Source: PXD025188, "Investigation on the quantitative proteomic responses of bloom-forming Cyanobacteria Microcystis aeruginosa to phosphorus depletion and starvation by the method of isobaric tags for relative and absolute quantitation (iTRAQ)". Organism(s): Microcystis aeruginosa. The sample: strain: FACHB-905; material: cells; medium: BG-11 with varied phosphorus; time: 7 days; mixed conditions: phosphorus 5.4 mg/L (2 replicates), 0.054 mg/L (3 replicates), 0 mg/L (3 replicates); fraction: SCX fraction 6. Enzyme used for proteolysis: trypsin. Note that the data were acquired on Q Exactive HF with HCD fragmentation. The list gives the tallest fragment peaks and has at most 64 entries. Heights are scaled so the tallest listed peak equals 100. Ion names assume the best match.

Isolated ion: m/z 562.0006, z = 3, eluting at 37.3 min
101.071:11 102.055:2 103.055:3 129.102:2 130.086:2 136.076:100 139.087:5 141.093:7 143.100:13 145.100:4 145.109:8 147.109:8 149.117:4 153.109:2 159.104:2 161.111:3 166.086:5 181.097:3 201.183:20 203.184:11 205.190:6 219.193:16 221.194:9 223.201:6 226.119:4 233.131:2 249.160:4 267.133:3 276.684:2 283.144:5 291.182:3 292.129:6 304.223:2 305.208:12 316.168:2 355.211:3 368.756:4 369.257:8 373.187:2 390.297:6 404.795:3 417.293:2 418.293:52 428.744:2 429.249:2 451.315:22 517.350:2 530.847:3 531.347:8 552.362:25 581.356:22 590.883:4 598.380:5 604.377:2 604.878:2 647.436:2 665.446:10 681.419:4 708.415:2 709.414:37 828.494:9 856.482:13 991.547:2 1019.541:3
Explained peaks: [(451.315, "y_1 +K(itraq8)"), (552.362, "y_2 +T"), (276.684, "y_2 2+"), (665.446, "y_3 +L"), (418.293, "b_1 +(itraq8)-L"), (581.356, "b_2 +Y"), (709.414, "b_3 +Q"), (856.482, "b_4 +F"), (1019.541, "b_5 +Y"), (647.436, "y_3-H2O"), (390.297, "a_1"), (681.419, "a_3"), (991.547, "a_5"), (292.129, "internal YQ"), (101.071, "immonium Q"), (136.076, "immonium Y"), (305.208, "cleaved tag")]
Peptide call: (itraq8)-LYQFYLTK(itraq8)
Est. probability: 99%
Precursor mass error: -3.4 ppm
Intensity explained: 58%
From protein: Uncharacterized protein (MAE_03100, B0JMW8)
Species: Microcystis aeruginosa
Order not fixed by the main ion series: none